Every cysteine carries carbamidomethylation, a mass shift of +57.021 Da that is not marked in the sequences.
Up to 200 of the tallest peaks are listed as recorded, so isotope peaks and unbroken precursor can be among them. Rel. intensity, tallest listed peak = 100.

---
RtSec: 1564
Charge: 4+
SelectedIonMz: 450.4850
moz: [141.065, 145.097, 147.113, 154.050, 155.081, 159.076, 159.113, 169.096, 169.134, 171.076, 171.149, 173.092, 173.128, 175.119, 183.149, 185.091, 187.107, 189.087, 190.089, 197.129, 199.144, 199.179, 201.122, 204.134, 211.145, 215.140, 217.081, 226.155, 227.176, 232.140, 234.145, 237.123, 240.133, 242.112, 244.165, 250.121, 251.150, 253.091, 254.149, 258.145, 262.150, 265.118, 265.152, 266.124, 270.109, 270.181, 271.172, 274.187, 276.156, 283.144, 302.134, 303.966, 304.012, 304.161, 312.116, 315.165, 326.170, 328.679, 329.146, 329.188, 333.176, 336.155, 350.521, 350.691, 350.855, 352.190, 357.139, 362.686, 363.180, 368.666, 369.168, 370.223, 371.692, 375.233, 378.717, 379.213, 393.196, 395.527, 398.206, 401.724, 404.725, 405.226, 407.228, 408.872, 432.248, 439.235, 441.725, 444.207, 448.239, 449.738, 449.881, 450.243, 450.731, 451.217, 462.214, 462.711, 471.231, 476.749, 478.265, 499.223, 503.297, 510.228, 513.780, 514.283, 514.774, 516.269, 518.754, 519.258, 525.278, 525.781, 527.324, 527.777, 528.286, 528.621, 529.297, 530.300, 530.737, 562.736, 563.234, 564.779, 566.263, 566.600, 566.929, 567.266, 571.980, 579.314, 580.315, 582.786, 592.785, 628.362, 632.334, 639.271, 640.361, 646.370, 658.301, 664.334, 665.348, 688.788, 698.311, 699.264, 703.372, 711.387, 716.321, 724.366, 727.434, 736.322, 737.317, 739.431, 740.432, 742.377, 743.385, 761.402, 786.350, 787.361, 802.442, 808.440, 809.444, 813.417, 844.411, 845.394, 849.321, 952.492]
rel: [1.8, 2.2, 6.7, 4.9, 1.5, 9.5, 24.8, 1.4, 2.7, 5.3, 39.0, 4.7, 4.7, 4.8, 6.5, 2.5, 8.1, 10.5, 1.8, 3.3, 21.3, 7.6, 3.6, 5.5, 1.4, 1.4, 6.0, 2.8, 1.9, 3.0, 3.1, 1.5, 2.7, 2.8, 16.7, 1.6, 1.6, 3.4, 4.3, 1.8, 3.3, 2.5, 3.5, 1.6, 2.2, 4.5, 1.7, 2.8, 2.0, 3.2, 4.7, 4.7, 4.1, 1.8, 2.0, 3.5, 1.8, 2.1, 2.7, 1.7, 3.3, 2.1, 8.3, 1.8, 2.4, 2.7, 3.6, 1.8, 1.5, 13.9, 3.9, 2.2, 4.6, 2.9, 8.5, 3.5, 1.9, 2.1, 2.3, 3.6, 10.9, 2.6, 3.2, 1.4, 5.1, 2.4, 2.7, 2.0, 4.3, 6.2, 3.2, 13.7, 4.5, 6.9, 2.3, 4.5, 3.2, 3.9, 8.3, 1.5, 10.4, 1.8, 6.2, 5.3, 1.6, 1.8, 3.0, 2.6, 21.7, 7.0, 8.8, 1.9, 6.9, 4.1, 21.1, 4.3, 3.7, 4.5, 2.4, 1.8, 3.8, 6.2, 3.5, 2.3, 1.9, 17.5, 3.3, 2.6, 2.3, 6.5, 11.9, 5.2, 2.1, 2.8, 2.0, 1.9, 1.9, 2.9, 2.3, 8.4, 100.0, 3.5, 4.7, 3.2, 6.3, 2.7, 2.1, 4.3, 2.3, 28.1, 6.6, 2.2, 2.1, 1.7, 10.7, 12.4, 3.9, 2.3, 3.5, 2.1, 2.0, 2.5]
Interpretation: SEETREAEKPIPVEGK
Confidence: fairly high, 90%
Competing matches: -
Mods: none; Monoisotopic mass: 1797.9109 Da; Precursor mass error: +0.0 ppm; Explained intensity: 11%; Bonds covered: 7 of 15; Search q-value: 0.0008; Protein: Reticulon (RTN1, E1BP30); Protein positions: 233-248; Protein's organism: Bos taurus; Precursor neutral mass: 1797.911 Da
Matched peaks:
147.113 y1
187.107 y2-NH3
189.087 a2
190.089 a2 13C
204.134 y2
217.081 b2
265.152 y5^2+
315.165 y3-H2O
333.176 y3
370.223 y7^2+
432.248 y4
528.286 y14^3+
528.621 y14^3+ 13C
529.297 y5
530.300 y5 13C
739.431 y7
740.432 y7 13C
Likely also present: SAYTAYPK (2+), giving b2 159.076, y2 244.165, y3 407.228, y4 478.265, y5 579.314, y6 742.377, y7 813.417

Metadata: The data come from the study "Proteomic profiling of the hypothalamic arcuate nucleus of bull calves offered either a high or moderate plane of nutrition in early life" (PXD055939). Organism: Bos taurus. The sample: material: hypothalamic arcuate nucleus. For digestion, trypsin was used. Acquired on Q Exactive HF with HCD.